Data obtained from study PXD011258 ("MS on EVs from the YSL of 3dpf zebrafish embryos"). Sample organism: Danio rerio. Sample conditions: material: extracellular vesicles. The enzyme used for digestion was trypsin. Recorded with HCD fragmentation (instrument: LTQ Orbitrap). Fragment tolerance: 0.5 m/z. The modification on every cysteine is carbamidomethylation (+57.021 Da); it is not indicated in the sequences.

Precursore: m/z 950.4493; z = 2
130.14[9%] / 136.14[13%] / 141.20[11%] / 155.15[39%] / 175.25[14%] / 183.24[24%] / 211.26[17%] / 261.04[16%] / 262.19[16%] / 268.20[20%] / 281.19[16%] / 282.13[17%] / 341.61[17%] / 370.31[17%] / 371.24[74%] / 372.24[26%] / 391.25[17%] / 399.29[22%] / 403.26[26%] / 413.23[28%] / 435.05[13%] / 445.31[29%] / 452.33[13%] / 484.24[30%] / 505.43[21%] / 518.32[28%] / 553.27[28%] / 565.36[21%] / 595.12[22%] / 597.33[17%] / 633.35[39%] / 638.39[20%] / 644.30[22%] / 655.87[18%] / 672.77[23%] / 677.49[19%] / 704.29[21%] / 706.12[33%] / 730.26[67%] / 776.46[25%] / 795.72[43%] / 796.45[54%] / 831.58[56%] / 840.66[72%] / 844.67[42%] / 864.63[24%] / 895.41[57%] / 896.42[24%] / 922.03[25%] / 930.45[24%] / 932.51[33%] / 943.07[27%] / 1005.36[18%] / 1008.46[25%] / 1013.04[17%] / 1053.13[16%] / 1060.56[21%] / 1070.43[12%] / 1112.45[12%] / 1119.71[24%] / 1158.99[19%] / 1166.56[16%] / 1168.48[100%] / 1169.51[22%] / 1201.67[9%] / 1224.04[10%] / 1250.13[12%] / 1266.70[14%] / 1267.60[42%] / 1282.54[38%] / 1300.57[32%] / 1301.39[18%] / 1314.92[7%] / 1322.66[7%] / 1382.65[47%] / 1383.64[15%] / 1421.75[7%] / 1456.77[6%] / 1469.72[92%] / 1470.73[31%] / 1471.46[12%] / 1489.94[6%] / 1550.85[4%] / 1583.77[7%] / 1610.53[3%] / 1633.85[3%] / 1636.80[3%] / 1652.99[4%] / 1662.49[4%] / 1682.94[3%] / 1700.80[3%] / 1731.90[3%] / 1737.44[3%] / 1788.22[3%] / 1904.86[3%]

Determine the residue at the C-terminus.
R, arginine.

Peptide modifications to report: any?
No modification to report.

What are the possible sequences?
YGPLSDVCIVYDQQSR [secure, 99%]

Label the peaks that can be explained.
y1	175.25
y2	262.19
a4	403.26
b4-H2O	413.23
y4 or b5	518.32
y5 or b6	633.35
y6	796.45
y14-H2O 2+	831.58
y14 2+	840.66
y7	895.41
y7 13C	896.42
b9	1005.36
y8	1008.46
y9	1168.48
y9 13C	1169.51
y10	1267.60
y11	1382.65
y11 13C	1383.64
y12	1469.72
y12 13C	1470.73

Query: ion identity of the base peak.
The peak at m/z 1168.48 comes from y9, that is, the last 9 residues (CIVYDQQSR), charge 1+.